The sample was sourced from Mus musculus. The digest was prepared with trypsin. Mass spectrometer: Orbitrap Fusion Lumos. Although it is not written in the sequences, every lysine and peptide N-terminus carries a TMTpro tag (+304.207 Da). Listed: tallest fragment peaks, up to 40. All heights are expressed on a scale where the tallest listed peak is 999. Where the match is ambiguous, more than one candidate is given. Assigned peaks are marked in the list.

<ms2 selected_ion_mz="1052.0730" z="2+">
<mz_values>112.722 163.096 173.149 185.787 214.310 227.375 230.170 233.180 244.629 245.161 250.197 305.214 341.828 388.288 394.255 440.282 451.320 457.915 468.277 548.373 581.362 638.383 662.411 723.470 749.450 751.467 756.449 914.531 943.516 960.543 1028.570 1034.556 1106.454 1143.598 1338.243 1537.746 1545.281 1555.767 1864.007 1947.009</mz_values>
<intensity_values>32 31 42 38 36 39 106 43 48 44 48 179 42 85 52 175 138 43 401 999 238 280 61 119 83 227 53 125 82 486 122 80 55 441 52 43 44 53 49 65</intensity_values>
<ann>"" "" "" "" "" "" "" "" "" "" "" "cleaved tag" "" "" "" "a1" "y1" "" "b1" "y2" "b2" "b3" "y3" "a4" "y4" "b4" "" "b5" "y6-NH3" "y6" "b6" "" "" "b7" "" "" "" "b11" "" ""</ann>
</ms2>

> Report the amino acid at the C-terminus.
Lysine [K].

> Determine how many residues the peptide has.
Number of residues: 13.

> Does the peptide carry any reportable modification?
No, none.

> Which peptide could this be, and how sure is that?
YLGLYNDPNSNPK
Probability: 0.99